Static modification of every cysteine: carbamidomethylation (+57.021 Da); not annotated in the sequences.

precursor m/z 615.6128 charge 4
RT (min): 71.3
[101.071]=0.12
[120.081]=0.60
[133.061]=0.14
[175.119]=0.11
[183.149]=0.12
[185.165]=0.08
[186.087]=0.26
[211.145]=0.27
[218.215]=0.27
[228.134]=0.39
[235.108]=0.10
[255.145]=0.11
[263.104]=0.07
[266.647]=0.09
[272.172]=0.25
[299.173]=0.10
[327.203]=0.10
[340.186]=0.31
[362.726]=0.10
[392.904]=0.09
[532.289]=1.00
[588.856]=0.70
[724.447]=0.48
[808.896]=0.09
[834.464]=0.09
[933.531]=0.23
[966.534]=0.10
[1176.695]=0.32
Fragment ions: 101.07 (imm. Q), 175.12 (y1), 228.13 (b2), 255.15 (y2-NH3), 272.17 (y2), 327.20 (b3), 340.19 (int. PLE), 362.73 (y6++), 392.90 (y10+++), 588.86 (y10++), 724.45 (y6), 1176.70 (y10)
Leading candidate: LNVASELIQTTIPLELPQVKPR
Estimated confidence: 0.90
Molecular formula: C111H191N29O33; Intensity explained: 46%; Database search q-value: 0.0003; Taxon: Mus musculus

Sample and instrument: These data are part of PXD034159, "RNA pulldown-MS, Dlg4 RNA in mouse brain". Biological source: Mus musculus. Recorded for this sample: material: brain lysate; extract: RNA pulldown eluate (biotin elution). The proteins underwent trypsin digestion. Recorded on Q Exactive HF.